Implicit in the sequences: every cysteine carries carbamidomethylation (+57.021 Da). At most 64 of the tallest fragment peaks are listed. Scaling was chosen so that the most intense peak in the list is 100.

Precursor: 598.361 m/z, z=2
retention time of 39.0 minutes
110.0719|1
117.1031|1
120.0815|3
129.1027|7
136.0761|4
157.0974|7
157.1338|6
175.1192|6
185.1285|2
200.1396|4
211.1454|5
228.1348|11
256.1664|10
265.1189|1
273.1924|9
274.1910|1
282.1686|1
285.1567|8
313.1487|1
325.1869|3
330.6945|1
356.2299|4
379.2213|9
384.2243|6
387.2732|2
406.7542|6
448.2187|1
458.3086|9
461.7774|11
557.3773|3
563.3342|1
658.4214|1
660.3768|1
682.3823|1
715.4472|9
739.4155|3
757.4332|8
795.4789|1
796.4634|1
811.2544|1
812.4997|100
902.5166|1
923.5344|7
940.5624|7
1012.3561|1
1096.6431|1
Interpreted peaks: y1 +R (175.1192), y2 +V (274.1910), y3 +L (387.2732), y4 +A (458.3086), y5 +V (557.3773), y6 +T (658.4214), y7 +G (715.4472), y8 +P (812.4997), y8++ (406.7542), y9 +Q (940.5624), y11 +GV (1096.6431), b2 +VG (157.0974), b3 +V (256.1664), b4 +Q (384.2243), y8-NH3 (795.4789), y9-NH3 (923.5344), y9-H2O++ (461.7774), a2 (129.1027), a4 (356.2299), internal-AL-CO (157.1338), internal-AL (185.1285), internal-VQ-CO (200.1396), internal-VQ (228.1348), internal-GVQ (285.1567), internal-VQP (325.1869)
Candidate peptides:
1. VGVQPGTVALVR, 0.99
PTMs: none
Molecular formula: C53H94N16O15
Calculated mass: 1194.7085 Da
Share of listed intensity explained: 80%
Source protein: GrpE protein homolog 2, mitochondrial (GRPEL2, Q8TAA5)
Position in protein: 188-199
Species: Homo sapiens

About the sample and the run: This one is from Homo sapiens. Fragmentation used: HCD.